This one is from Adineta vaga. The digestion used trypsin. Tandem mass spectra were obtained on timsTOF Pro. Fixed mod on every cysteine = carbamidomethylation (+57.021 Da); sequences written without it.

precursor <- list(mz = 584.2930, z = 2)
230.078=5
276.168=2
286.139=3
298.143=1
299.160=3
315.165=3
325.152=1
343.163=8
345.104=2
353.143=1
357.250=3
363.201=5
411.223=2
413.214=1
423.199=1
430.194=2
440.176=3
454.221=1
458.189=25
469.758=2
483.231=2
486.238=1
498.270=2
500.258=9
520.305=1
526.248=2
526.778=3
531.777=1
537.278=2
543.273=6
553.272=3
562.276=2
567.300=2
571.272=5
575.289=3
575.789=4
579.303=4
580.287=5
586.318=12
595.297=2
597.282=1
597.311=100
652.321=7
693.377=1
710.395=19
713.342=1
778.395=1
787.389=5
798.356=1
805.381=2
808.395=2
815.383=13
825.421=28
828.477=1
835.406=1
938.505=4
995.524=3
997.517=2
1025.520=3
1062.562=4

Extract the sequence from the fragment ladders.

The precursor at m/z 584.2930 with charge 2+ has a neutral mass of 1166.571 Da.

From a start of water plus a proton (19.018), the y ions read from the C-terminal end:
y2 276.168: +257.150 = maybe E + K, or R + T; order not shown
y3 363.201: +87.033 = S
y4 500.258: +137.057 = H
y5 597.311: +97.053 = P
y6 710.395: +113.084 = L/I
y7 825.421: +115.026 = D
y8 938.505: +113.084 = L/I
y9 995.524: +57.019 = G
From the last y ion to the whole peptide (MH+): 172.05 = maybe D + G; order not shown

The b ladder begins at 1.007 (a proton) and is read from the N-terminus:
b 230.078: +229.071 = maybe D + N; order not shown
b 343.163: +113.085 = L/I
b 458.189: +115.026 = D
b 571.272: +113.083 = L/I
b 805.381: +234.109 = maybe A + Y, or F + S, or H + P; order not shown
Last b ion to MH+ minus water: 344.19 = unidentified residues

From these steps alone: <gap 172.05>GLDLPHS<gap 257.150>. L = Leu or Ile.

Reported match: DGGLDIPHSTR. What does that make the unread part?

DG weighs 172.048, for the gap of 172.05.
TR weighs 257.149, for the gap of 257.150.
Total: 1166.568 Da calculated, 1166.571 Da from the precursor.

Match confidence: confident
Ion assignments:
m/z 276.168: y2
m/z 363.201: y3
m/z 500.258: y4
m/z 597.311: y5
m/z 299.160: y5 2+
m/z 710.395: y6
m/z 825.421: y7
m/z 413.214: y7 2+
m/z 938.505: y8
m/z 469.758: y8 2+
m/z 995.524: y9
m/z 498.270: y9 2+
m/z 526.778: y10 2+
m/z 230.078: b3
m/z 343.163: b4
m/z 458.189: b5
m/z 571.272: b6
m/z 805.381: b8
m/z 483.231: y4-NH3
m/z 579.303: y5-H2O
m/z 580.287: y5-NH3
m/z 693.377: y6-NH3
m/z 808.395: y7-NH3
m/z 325.152: b4-H2O
m/z 440.176: b5-H2O
m/z 315.165: a4
m/z 430.194: a5
m/z 575.289: prec-H2O 2+
m/z 286.139: internal GLD
m/z 423.199: internal PHST
m/z 575.789: prec-H2O 2+ 13C